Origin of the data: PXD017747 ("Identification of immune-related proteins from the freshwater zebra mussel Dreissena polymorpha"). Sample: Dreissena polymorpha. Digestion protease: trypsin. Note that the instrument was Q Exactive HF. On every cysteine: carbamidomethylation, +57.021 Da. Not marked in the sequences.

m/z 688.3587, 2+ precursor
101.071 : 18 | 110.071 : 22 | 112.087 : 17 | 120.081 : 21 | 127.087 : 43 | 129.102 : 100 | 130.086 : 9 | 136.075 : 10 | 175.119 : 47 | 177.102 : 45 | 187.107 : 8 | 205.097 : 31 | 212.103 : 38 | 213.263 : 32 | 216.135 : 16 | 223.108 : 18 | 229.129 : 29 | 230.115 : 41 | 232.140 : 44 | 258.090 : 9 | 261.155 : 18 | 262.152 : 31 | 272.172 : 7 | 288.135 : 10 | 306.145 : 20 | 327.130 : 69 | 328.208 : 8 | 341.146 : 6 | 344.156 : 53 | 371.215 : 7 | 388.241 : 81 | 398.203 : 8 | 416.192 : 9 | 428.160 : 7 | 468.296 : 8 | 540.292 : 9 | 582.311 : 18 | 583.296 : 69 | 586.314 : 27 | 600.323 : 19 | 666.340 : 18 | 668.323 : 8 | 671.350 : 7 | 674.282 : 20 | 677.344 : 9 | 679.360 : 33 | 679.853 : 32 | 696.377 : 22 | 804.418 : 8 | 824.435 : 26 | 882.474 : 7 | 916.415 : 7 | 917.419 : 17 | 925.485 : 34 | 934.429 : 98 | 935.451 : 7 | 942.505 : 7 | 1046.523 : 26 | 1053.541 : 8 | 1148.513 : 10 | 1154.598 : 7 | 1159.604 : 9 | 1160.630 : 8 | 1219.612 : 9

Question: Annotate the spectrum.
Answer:
101.071,imm(Q)
112.087,imm(R-NH3)
120.081,imm(F)
175.119,y1
177.102,a2
205.097,b2
212.103,TQ-H2O internal
230.115,TQ internal
232.140,y2
288.135,b3-H2O
306.145,b3
371.215,y3-NH3
388.241,y3
416.192,b4-H2O
582.311,y5-H2O
583.296,y5-NH3
586.314,y10 2+
600.323,y5
696.377,y6-NH3
824.435,y7-NH3
925.485,y8-NH3
942.505,y8
1053.541,y9-NH3
1154.598,y10-NH3

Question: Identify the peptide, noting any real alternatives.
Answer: GFTQTQLPDRGR 0.99

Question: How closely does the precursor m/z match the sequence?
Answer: Error in ppm: +1.8 (calculated m/z 688.3575).